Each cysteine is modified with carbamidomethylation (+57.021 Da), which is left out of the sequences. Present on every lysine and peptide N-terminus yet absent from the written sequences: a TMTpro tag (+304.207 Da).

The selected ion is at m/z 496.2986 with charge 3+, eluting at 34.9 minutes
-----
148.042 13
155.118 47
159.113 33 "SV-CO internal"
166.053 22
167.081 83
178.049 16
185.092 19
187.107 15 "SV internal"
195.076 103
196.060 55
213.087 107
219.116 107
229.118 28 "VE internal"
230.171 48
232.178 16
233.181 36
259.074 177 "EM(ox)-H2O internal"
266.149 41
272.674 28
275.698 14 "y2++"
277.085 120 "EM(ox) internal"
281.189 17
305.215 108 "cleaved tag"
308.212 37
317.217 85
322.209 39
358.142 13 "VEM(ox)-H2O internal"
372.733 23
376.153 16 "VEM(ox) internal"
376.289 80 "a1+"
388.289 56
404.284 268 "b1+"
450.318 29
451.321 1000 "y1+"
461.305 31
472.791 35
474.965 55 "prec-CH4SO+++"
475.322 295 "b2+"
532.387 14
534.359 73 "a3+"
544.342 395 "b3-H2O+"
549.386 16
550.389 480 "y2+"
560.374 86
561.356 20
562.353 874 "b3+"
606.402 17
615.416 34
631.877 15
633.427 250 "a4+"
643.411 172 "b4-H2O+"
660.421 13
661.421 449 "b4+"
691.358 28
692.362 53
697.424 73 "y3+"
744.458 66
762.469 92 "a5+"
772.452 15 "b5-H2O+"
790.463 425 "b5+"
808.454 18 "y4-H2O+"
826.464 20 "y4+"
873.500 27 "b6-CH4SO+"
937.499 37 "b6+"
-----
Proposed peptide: VASVEM(ox)VK
Match confidence: 99%
Other contenders: none
Elemental formula: C53[13C]14H117N11[15N]4O19S
Calculated mass: 1485.8722 Da
Error: +1.2 ppm
Explained intensity: 79%
Protein: Asparagine synthetase [glutamine-hydrolyzing] (ASNS, P08243)
Protein positions: 196-203
Neutral mass: 1485.874 Da

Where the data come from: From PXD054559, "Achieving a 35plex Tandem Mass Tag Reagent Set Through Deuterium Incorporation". The biological material was derived from Homo sapiens. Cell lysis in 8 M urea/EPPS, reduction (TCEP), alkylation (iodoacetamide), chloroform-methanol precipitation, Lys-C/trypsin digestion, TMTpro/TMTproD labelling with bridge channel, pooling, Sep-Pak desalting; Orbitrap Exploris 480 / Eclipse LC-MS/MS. Conditions of this sample: material: cells. Digested with trypsin. The spectra were recorded with HCD fragmentation.